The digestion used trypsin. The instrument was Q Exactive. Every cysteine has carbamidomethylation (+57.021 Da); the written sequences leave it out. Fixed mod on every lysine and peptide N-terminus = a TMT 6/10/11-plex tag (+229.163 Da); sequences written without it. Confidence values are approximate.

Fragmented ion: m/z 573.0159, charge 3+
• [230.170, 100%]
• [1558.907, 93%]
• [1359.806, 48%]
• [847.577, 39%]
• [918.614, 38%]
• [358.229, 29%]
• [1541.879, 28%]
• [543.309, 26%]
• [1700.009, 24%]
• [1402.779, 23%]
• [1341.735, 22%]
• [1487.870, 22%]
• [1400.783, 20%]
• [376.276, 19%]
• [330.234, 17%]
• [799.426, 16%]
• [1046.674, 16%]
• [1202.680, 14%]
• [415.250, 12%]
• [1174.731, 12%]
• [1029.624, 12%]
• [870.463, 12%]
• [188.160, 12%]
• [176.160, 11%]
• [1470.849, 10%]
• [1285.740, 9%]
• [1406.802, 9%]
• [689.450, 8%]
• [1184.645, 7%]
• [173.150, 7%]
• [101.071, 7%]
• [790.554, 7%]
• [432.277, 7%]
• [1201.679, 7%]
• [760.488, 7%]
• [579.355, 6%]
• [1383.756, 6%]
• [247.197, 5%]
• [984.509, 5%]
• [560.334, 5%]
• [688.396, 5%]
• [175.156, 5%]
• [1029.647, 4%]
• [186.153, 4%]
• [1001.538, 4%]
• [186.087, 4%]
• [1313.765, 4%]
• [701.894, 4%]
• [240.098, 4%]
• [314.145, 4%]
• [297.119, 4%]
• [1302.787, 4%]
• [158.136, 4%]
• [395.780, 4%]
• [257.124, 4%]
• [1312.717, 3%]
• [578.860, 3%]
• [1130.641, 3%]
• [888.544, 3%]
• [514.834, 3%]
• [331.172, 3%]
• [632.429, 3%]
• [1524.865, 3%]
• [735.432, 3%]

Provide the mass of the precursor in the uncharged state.
1716.026 Da [(m/z − 1.00728) × 3].

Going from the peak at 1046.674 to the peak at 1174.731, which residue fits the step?
It works out to 128.057, which fits glutamine (Q) (residue mass 128.059).

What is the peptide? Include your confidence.
QGQQQAGGKK
Probability correct: 99%

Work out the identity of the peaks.
376.28  y1
790.55  y3
395.78  y3 2+
847.58  y4
918.61  y5
1046.67  y6
1174.73  y7
1302.79  y8
1359.81  y9
358.23  b1
415.25  b2
543.31  b3
799.43  b5
870.46  b6
984.51  b8
1029.65  y6-NH3
579.36  y7-NH3 2+
330.23  a1
186.09  internal AGG
257.12  internal QAG
314.15  internal GQQ
101.07  imm. Q
230.17  whole tag

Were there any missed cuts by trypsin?
1, on the C-terminal side of K9.

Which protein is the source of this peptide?
Heterogeneous nuclear ribonucleoprotein U (HNRNPU, Q00839), residues 205 to 214.

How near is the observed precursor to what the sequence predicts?
Calculated m/z 573.0156 implies an error of +0.4 ppm.